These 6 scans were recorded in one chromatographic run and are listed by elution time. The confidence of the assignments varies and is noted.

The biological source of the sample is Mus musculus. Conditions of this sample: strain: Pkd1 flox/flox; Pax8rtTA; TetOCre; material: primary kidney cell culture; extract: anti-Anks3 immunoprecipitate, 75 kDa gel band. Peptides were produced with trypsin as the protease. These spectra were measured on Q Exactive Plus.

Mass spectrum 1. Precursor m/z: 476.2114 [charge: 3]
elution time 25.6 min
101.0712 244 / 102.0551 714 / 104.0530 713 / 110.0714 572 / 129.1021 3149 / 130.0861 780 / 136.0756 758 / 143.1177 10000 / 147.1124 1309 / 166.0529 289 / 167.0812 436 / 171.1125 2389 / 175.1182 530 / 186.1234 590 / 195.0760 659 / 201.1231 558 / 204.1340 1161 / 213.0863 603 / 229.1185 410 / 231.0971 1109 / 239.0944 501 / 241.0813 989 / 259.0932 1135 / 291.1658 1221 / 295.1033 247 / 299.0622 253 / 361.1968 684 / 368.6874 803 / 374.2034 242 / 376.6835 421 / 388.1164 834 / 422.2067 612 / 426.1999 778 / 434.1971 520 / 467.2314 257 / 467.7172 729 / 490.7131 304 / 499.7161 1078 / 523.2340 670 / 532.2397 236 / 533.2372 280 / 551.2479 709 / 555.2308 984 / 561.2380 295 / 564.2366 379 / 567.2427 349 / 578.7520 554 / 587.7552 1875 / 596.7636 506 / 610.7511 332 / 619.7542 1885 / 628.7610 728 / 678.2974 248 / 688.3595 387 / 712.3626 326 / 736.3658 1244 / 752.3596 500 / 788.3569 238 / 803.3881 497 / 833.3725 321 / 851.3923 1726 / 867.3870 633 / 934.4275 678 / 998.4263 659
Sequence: AVEEM(ox)N(deam)GKEMSGK
Confidence: 99%
Molecular formula: C56H95N15O24S2; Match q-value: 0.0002; Organism: Mus musculus; Observed mass: 1425.612 Da
Peak identities:
m/z 147.11: y1
m/z 204.13: y2
m/z 291.17: y3
m/z 422.21: y4
m/z 551.25: y5
m/z 736.37: y7
m/z 368.69: y7^2+
m/z 851.39: y8
m/z 426.20: y8^2+
m/z 998.43: y9
m/z 499.72: y9^2+
m/z 564.24: y10^2+
m/z 628.76: y11^2+
m/z 678.30: y12^2+
m/z 171.11: b2
m/z 129.10: y1-18
m/z 130.09: y1-17
m/z 186.12: y2-18
m/z 533.24: y5-18
m/z 934.43: y9-64
m/z 467.72: y9-64^2+
m/z 490.71: y9-18^2+
m/z 532.24: y10-64^2+
m/z 555.23: y10-18^2+
m/z 596.76: y11-64^2+
m/z 619.75: y11-18^2+
m/z 143.12: a2
m/z 201.12: int(VE-28)
m/z 229.12: int(VE)
m/z 231.10: int(EE-28)
m/z 241.08: int(EE-18)
m/z 259.09: int(EE)
m/z 102.06: immonium E
m/z 104.05: immonium M

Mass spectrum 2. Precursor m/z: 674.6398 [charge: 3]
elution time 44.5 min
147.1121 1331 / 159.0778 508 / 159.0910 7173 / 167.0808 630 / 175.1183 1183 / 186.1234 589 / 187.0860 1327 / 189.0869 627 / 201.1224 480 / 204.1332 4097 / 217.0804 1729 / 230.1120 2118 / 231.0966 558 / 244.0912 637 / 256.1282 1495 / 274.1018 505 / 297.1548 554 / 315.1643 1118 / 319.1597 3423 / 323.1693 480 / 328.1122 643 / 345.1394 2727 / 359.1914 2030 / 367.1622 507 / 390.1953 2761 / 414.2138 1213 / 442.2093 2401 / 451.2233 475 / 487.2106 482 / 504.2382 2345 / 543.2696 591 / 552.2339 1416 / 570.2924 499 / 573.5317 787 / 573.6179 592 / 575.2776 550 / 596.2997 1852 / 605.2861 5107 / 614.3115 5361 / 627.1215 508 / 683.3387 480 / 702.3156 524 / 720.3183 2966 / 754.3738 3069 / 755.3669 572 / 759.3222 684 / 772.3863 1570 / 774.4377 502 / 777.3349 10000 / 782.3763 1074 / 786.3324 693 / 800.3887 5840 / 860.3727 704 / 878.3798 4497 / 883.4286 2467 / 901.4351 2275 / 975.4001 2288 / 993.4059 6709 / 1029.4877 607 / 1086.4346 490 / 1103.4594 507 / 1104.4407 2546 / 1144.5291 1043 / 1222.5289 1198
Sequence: KTEPSAWTQDTGDTNAN(deam)GK
Confidence: 99%
Molecular formula: C83H128N24O35; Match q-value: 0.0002; Organism: Mus musculus; Observed mass: 2020.898 Da
Peak identities:
m/z 147.11: y1
m/z 204.13: y2
m/z 319.16: y3
m/z 390.20: y4
m/z 504.24: y5
m/z 605.29: y6
m/z 720.32: y7
m/z 777.33: y8
m/z 878.38: y9
m/z 993.41: y10
m/z 359.19: b3
m/z 543.27: b5
m/z 614.31: b6
m/z 800.39: b7
m/z 901.44: b8
m/z 451.22: b8^2+
m/z 1029.49: b9
m/z 1144.53: b10
m/z 186.12: y2-18
m/z 187.09: y4-17^2+
m/z 487.21: y5-17
m/z 759.32: y8-18
m/z 860.37: y9-18
m/z 975.40: y10-18
m/z 1103.46: y11-18
m/z 1104.44: y11-17
m/z 552.23: y11-18^2+
m/z 596.30: b6-18
m/z 782.38: b7-18
m/z 883.43: b8-18
m/z 189.09: int(DT-28)
m/z 217.08: int(DT)
m/z 230.11: int(TQ)
m/z 231.10: int(TE)
m/z 244.09: int(QD)
m/z 256.13: int(PSA)
m/z 274.10: int(DTG)
m/z 345.14: int(TQD)
m/z 442.21: int(PSAW)
m/z 159.09: immonium W

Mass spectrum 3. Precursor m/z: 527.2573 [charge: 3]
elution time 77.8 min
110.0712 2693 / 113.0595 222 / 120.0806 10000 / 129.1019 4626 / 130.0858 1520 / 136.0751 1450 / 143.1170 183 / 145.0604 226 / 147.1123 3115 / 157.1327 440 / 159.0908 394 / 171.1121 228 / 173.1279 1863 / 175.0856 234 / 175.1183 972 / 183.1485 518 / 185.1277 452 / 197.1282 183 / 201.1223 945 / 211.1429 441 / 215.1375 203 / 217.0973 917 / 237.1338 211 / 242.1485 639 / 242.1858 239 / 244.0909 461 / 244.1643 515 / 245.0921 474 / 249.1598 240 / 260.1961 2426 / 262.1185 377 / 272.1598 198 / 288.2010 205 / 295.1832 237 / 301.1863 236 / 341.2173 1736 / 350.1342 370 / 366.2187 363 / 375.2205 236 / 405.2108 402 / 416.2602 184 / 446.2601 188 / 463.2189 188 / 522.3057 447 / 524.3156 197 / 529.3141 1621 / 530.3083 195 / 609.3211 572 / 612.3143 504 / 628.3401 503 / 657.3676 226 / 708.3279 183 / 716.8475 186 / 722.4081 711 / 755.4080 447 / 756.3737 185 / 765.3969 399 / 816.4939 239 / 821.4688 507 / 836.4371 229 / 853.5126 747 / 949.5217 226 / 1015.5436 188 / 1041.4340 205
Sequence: FNEC(pam)GHVLYADIK
Confidence: 70%
Observed mass: 1578.750 Da
Peak identities:
m/z 147.11: y1
m/z 260.20: y2
m/z 375.22: y3
m/z 446.26: y4
m/z 609.32: y5
m/z 722.41: y6
m/z 821.47: y7
m/z 1015.54: y9
m/z 716.85: y12^2+
m/z 262.12: b2
m/z 129.10: y1-18
m/z 130.09: y1-17
m/z 242.19: y2-18
m/z 245.09: b2-17
m/z 708.33: b12-18^2+
m/z 237.13: int(HV)
m/z 244.09: int(NE)
m/z 350.13: int(YAD)
m/z 463.22: int(LYAD)
m/z 110.07: immonium H
m/z 120.08: immonium F
m/z 136.08: immonium Y

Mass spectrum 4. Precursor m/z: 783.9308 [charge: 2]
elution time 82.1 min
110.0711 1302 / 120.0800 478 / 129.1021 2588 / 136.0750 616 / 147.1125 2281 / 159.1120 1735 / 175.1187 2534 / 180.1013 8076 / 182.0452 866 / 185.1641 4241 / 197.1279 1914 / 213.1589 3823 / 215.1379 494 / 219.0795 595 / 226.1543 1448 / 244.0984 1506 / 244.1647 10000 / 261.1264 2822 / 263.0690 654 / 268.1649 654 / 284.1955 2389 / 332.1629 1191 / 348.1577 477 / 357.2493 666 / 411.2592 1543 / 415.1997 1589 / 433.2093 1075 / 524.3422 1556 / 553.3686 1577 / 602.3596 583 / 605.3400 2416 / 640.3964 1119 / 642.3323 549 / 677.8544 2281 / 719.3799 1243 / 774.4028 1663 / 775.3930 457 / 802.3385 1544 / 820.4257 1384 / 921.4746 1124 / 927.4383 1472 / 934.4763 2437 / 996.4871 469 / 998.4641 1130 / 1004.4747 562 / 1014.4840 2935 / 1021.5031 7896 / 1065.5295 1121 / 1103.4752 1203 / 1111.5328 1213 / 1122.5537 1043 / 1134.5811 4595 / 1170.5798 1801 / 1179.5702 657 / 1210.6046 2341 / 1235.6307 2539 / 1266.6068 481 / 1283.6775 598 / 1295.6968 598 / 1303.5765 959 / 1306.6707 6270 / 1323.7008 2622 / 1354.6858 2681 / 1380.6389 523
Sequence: IVALM(diox)ETHSPVLPK
Confidence: 90%
Molecular formula: C70H119N17O21S; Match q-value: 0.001; Organism: Mus musculus; Observed mass: 1565.847 Da
Peak identities:
m/z 147.11: y1
m/z 244.16: y2
m/z 357.25: y3
m/z 553.37: y5
m/z 640.40: y6
m/z 1170.58: y10
m/z 1283.68: y11
m/z 642.33: y11^2+
m/z 1354.69: y12
m/z 677.85: y12^2+
m/z 213.16: b2
m/z 284.20: b3
m/z 1014.48: b9
m/z 1111.53: b10
m/z 1210.60: b11
m/z 1323.70: b12
m/z 129.10: y1-18
m/z 226.15: y2-18
m/z 996.49: b9-18
m/z 185.16: a2
m/z 1295.70: a12
m/z 348.16: int(ALM(diox))
m/z 110.07: immonium H

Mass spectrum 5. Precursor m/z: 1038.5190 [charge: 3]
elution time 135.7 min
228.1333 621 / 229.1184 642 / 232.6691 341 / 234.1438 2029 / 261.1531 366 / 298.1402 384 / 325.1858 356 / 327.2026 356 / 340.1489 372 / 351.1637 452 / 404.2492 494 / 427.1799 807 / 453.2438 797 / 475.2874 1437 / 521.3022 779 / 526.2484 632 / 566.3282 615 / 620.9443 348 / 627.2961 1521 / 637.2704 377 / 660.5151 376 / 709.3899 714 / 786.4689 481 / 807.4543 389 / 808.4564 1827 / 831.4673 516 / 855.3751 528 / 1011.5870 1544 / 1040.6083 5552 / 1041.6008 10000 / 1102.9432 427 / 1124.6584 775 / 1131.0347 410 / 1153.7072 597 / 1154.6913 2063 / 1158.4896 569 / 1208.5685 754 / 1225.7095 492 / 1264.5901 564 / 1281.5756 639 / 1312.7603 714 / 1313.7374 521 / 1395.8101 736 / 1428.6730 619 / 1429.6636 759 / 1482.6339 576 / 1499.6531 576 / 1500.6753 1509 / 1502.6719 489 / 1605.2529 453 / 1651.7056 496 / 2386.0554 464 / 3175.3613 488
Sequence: EVESVTPEHC(cam)IFASNTSALPIN(deam)QIAAVSK
Confidence: 70%
Lower-ranked matches: EVESVTPEHC(cam)IFASNTSALPINQ(deam)IAAVSK (20%)
The site of the modification is ambiguous.
Organism: Mus musculus; Observed mass: 3112.535 Da
Peak identities for the first candidate:
m/z 234.14: y2
m/z 404.25: y4
m/z 475.29: y5
m/z 831.47: y8
m/z 1041.60: y10
m/z 521.30: y10^2+
m/z 1154.69: y11
m/z 1225.71: y12
m/z 1312.76: y13
m/z 229.12: b2
m/z 1281.58: b11
m/z 1428.67: b12
m/z 1395.81: y14-18
m/z 340.15: b3-18
m/z 427.18: b4-18
m/z 526.25: b5-18
m/z 627.30: b6-18

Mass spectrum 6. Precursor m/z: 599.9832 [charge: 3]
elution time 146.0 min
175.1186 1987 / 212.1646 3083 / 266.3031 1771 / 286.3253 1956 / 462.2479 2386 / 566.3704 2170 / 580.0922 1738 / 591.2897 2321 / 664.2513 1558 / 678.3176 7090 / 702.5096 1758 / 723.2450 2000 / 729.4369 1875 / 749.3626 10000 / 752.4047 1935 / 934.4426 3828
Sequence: QPPLMLALGQASEC(pam)LR
Confidence: 40%
Observed mass: 1796.928 Da
Peak identities:
m/z 175.12: y1
m/z 462.25: y3
m/z 591.29: y4
m/z 678.32: y5
m/z 749.36: y6
m/z 934.44: y8